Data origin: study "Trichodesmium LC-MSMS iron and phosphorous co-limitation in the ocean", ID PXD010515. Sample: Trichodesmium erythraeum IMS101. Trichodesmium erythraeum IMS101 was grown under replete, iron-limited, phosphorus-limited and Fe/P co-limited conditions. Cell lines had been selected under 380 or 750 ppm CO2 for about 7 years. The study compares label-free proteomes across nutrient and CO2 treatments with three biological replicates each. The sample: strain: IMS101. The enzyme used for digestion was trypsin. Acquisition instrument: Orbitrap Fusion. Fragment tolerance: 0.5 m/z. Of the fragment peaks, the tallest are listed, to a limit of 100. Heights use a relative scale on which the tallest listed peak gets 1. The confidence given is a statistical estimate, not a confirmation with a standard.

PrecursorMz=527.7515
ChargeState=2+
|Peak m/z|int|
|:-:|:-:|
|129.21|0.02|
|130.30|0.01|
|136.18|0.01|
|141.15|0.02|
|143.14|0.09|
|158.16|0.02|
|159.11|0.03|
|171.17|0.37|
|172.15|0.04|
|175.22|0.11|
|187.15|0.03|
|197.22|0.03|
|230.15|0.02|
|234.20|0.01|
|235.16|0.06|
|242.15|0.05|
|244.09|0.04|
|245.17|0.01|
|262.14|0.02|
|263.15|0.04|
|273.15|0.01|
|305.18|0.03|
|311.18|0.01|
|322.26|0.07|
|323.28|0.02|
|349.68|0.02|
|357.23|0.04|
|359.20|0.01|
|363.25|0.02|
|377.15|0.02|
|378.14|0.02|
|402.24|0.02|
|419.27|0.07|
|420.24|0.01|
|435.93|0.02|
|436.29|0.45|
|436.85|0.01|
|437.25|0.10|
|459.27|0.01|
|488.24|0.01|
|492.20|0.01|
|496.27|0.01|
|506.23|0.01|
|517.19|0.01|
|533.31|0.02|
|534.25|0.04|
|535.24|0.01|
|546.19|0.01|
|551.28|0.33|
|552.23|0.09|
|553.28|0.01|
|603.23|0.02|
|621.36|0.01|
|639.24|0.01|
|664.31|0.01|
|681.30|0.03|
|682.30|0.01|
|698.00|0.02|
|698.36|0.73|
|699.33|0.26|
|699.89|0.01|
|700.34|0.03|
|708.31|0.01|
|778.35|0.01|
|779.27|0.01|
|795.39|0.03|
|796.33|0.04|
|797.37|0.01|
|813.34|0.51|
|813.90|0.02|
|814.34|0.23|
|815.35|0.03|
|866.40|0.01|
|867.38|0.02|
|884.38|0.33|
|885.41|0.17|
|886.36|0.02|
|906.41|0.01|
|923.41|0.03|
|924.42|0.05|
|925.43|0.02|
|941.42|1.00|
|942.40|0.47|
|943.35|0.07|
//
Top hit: LGADFDNFR
Posterior probability: 99%
Competing matches: none
Elemental formula: C47H67N13O15
Theoretical neutral mass: 1053.4880 Da
Precursor mass error: +0.5 ppm
Intensity explained: 80%
Backbone bonds with an ion: 8 of 8
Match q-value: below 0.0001
Protein match: Protein GrpE (grpE, Q114R5)
Protein positions: 97-105
Taxon: Trichodesmium erythraeum
Observed mass: 1053.488 Da
Order taken from the database: none
Fragment annotation: 175.22 (y1+ +R) | 322.26 (y2+ +F) | 436.29 (y3+ +N) | 551.28 (y4+ +D) | 698.36 (y5+ +F) | 813.34 (y6+ +D) | 884.38 (y7+ +A) | 941.42 (y8+ +G) | 171.17 (b2+ +LG) | 242.15 (b3+ +A) | 357.23 (b4+ +D) | 305.18 (y2-NH3+) | 419.27 (y3-NH3+) | 534.25 (y4-NH3+) | 681.30 (y5-NH3+) | 795.39 (y6-H2O+) | 796.33 (y6-NH3+) | 923.41 (y8-H2O+) | 924.42 (y8-NH3+) | 143.14 (a2+) | 420.24 (y3-NH3+ isotope) | 535.24 (y4-NH3+ isotope) | 552.23 (y4+ isotope) | 682.30 (y5-NH3+ isotope) | 699.33 (y5+ isotope) | 797.37 (y6-NH3+ isotope) | 885.41 (y7+ isotope) | 925.43 (y8-NH3+ isotope) | 942.40 (y8+ isotope)